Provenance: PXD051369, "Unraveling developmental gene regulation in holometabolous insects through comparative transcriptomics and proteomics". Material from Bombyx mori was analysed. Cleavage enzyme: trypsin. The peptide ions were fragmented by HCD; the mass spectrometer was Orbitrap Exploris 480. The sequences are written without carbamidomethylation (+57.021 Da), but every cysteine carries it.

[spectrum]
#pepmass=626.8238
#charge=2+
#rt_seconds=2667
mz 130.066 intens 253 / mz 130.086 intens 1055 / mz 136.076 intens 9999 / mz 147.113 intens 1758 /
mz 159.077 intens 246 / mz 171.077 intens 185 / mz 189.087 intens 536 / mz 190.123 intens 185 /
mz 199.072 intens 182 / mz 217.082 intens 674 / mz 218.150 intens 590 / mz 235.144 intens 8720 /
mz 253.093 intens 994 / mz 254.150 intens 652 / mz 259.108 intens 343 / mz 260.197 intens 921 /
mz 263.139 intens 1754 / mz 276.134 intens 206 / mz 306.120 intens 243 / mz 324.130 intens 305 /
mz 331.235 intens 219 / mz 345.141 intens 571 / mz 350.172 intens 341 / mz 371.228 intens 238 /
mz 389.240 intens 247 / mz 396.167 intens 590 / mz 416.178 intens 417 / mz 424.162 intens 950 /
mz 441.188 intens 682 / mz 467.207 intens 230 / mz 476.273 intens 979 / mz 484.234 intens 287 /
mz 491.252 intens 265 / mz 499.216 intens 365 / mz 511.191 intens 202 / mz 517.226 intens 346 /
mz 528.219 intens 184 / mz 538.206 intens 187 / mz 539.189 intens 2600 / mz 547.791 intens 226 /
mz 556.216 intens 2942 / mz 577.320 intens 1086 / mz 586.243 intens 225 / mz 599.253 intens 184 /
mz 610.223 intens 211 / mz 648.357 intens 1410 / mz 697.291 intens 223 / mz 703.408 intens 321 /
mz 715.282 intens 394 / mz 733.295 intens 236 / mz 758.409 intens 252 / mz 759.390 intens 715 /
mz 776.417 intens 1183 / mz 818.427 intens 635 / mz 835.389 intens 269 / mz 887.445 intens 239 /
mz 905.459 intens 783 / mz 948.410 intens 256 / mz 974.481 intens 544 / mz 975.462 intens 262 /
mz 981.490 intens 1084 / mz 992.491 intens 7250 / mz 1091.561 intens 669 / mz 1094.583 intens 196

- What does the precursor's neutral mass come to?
  (m/z − 1.00728) × 2 = 1251.633 Da.

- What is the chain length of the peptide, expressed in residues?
  Its length is 11 residues.

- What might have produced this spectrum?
  GTIYDKEDALK (prob. 99%)

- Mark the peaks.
  147.113 y1 | 260.197 y2 | 331.235 y3 | 818.427 y7 | 981.490 y8 | 491.252 y8 2+ | 1094.583 y9 | 547.791 y9 2+ | 159.077 b2 | 130.086 y1-NH3 | 254.150 b3-H2O | 136.076 imm(Y)
Probable co-eluting peptide: YVSEQATSELK [z=2] - 263.139 b2 | 350.172 b3 | 389.240 y3 | 476.273 y4 | 577.320 y5 | 648.357 y6 | 776.417 y7 | 905.459 y8 | 992.491 y9 | 1091.561 y10